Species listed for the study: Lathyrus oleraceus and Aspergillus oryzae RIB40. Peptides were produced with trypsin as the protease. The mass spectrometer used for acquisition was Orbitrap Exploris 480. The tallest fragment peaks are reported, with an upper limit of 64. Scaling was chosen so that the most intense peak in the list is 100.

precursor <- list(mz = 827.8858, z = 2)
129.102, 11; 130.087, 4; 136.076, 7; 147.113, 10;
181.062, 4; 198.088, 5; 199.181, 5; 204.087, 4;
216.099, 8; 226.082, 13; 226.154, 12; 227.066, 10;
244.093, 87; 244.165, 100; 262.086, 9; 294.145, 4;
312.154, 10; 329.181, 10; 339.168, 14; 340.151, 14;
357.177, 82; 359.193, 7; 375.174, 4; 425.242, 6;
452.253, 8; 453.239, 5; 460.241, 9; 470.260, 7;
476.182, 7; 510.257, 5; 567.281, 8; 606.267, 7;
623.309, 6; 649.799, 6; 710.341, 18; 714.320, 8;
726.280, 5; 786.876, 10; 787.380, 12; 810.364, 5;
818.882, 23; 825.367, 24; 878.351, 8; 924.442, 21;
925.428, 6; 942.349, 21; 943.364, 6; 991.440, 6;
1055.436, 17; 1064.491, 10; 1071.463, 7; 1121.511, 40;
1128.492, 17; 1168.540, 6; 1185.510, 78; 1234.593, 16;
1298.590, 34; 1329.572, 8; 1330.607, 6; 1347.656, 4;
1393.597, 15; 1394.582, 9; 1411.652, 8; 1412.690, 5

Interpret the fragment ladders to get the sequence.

A neutral mass of 1653.757 Da follows from the precursor at m/z 827.8858 with charge 2+.

Stepping through the y ions from the C-terminus, beginning from water plus a proton (19.018):
y1 147.113: +128.095 = K
y2 244.165: +97.052 = P
y3 359.193: +115.028 = D
y4 460.241: +101.048 = T
y5 623.309: +163.068 = Y
y6 710.341: +87.032 = S
y7 825.367: +115.026 = D
y8 924.442: +99.075 = V
y9 1071.463: +147.021 = M(+15.99)
y10 1128.492: +57.029 = G
y11 1185.510: +57.018 = G
y12 1298.590: +113.080 = L/I
Step from the last y ion to MH+: 356.17 = a gap, not read here

Here is the b series, read from the N-terminus and starting from a proton (1.007):
b2 244.093: +243.086 = a gap that may be D + Q, or E + N, or G + W (this step gives no order)
b3 357.177: +113.084 = L/I
b4 470.260: +113.083 = L/I

So far the sequence reads [243.086 Da]LLGGM(ox)VDSYTDPK, with masses in place of the unread parts. Mass does not tell L from I, so L stands for either.

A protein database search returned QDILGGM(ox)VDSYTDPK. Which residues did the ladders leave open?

243.086 = QD (calculated 243.086)
The whole peptide comes to 1653.756 Da, against 1653.757 measured.

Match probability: 0.99
Fragment annotation: 129.10 -> y1-18, 130.09 -> y1-17, 136.08 -> Imm-Y, 147.11 -> y1, 216.10 -> a2, 226.08 -> b2-18, 226.15 -> y2-18, 227.07 -> b2-17, 244.09 -> b2, 244.17 -> y2, 262.09 -> GGM(ox) internal, 329.18 -> a3, 339.17 -> b3-18, 340.15 -> b3-17, 357.18 -> b3, 359.19 -> y3, 452.25 -> b4-18, 453.24 -> b4-17, 460.24 -> y4, 470.26 -> b4, 510.26 -> b5-17, 567.28 -> b6-17, 606.27 -> y5-17, 623.31 -> y5, 649.80 -> y12^2+, 710.34 -> y6, 714.32 -> b7-17, 818.88 -> parent-18^2+, 825.37 -> y7, 924.44 -> y8, 1064.49 -> y10-64, 1071.46 -> y9, 1121.51 -> y11-64, 1128.49 -> y10, 1185.51 -> y11, 1234.59 -> y12-64, 1298.59 -> y12, 1393.60 -> b13-18, 1394.58 -> b13-17, 1411.65 -> y13